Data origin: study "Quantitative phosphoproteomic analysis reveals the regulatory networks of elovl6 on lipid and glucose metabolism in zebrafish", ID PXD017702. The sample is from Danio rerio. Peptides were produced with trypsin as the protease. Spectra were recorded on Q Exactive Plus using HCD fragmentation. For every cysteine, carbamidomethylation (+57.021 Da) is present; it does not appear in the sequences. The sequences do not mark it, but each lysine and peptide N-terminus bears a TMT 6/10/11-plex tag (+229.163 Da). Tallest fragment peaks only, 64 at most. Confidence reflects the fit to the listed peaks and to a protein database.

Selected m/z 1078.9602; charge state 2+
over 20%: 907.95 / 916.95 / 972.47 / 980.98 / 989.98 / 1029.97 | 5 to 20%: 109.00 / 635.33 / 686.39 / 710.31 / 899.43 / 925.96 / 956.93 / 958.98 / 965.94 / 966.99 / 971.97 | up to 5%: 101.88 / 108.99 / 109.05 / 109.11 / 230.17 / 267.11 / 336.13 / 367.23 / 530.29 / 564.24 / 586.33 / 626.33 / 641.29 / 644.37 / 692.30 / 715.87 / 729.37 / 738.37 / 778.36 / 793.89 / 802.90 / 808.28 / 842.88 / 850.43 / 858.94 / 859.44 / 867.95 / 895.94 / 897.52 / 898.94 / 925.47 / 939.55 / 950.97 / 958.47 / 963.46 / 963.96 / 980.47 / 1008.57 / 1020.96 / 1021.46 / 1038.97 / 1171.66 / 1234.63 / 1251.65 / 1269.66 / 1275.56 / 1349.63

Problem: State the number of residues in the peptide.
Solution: It contains 14 residues.

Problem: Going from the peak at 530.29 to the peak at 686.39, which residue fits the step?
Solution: The distance between the peaks is 156.10, which fits the residue mass of arginine (R), 156.10.

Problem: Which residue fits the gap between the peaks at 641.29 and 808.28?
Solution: Observed difference: 166.99. Matching residue: serine (S) with phosphorylation. Residue mass: 167.00.

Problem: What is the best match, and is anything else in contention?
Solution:
1) HYRPRS[Phospho]QDS[Phospho]HELDQ, 99%

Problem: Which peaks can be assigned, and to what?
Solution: 230.17 is tag ion; 367.23 is b1; 530.29 is b2; 626.33 is b8-H3PO4 2+; 641.29 is y5; 686.39 is b3; 710.31 is y6-H3PO4; 778.36 is b10-H3PO4 2+; 808.28 is y6; 842.88 is b11-H3PO4 2+; 939.55 is b5; 956.93 is b13-H3PO4 2+; 1008.57 is b6-H3PO4; 1029.97 is p-H3PO4 2+; 1251.65 is b8-H3PO4; 1349.63 is b8

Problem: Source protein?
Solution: Tyrosine aminotransferase (tat, A0A8N1TQ92), residues 455 to 468.

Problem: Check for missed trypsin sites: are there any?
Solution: Missed sites: 1, after R5.